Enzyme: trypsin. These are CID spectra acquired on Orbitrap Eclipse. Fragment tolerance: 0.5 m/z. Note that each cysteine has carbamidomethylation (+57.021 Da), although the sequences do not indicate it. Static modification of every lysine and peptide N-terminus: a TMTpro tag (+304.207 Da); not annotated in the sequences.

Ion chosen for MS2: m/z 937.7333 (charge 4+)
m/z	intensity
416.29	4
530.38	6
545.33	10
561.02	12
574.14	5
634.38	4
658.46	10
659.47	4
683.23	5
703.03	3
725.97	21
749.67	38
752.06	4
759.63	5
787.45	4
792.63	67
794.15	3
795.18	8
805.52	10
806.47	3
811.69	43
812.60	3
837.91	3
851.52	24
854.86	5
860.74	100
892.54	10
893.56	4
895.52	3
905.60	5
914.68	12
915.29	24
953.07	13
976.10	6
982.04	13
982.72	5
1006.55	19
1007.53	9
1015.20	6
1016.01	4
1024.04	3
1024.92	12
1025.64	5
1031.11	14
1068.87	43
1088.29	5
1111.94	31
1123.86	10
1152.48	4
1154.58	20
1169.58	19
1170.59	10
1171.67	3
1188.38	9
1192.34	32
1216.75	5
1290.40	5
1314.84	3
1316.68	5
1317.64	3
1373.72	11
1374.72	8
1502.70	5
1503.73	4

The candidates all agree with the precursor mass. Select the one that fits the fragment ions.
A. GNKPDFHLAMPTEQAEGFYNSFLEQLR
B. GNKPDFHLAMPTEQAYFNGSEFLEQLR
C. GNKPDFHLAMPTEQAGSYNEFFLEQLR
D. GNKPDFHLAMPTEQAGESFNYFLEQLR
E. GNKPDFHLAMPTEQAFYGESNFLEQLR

Answer: A, GNKPDFHLAMPTEQAEGFYNSFLEQLR. Matched b and y fragment ions: 43 for A, 31 for B, 32 for C, 35 for D and 33 for E.

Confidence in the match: confident, 99%
Ions assigned: 416.29 y3, 545.33 y4, 561.02 b5 2+, 634.38 b6 2+, 658.46 y5, 659.47 y5 isotope, 703.03 b7 2+, 725.97 b14 3+, 749.67 b15 3+, 752.06 y12 2+, 759.63 b8 2+, 792.63 b16 3+, 795.18 b9 2+, 805.52 y6, 806.47 y6 isotope, 811.69 b17 3+, 851.52 y14 2+, 860.74 b10 2+ or b18 3+, 892.54 y7, 893.56 y7 isotope, 953.07 b20 3+, 982.04 b21 3+, 1006.55 y8, 1007.53 y8 isotope, 1024.04 b13 2+, 1031.11 b22 3+, 1068.87 b23 3+, 1088.29 b14 2+, 1111.94 b24 3+, 1123.86 b15 2+, 1154.58 b25 3+, 1169.58 y9, 1170.59 y9 isotope, 1188.38 b16 2+, 1192.34 b26 3+, 1216.75 b17 2+, 1290.40 b18 2+, 1314.84 y22 2+, 1316.68 y10, 1317.64 y10 isotope, 1373.72 y11, 1374.72 y11 isotope, 1502.70 y12, 1503.73 y12 isotope